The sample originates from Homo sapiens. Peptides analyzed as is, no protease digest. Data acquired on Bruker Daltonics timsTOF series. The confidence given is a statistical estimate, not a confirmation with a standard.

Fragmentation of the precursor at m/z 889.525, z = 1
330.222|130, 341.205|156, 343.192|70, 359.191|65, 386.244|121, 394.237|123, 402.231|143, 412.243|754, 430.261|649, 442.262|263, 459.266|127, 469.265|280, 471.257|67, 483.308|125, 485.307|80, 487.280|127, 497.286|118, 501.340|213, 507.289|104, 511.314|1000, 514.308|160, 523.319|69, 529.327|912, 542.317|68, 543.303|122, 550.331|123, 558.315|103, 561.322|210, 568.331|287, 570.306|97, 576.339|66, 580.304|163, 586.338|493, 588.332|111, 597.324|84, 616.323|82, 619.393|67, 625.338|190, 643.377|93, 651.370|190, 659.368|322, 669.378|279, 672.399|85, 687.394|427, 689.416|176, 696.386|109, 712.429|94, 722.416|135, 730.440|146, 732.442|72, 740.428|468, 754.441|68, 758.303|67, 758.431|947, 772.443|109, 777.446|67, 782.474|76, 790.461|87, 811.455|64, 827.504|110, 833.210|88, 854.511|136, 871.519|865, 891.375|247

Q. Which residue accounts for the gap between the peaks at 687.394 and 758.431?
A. The difference is 71.037, which corresponds to alanine (A), residue mass 71.037.

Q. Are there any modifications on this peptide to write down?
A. None.

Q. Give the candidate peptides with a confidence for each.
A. VTKTVGTAL, very high, 99%

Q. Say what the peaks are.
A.
343.192	y(4)-H2O
359.191	internal TVGT
412.243	b(4)-H2O
430.261	b(4)
442.262	y(5)-H2O
501.340	a(5)
511.314	b(5)-H2O
529.327	b(5)
543.303	y(6)-H2O
561.322	y(6)
568.331	b(6)-H2O
586.338	b(6)
669.378	b(7)-H2O
672.399	y(7)-NH3
687.394	b(7)
689.416	y(7)
730.440	a(8)
740.428	b(8)-H2O
758.431	b(8)
772.443	y(8)-H2O
790.461	y(8)
871.519	prec-H2O

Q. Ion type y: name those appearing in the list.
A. y6, y7 and y8.

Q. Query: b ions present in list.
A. b4, b5, b6, b7 and b8.

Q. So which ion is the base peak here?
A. Peak m/z 511.314 -> b(5)-H2O: the first 5 residues (VTKTV), charge 1+ after loss of water.

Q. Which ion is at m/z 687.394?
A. m/z 687.394 is due to b(7), that is, the first 7 residues (VTKTVGT), charge 1+.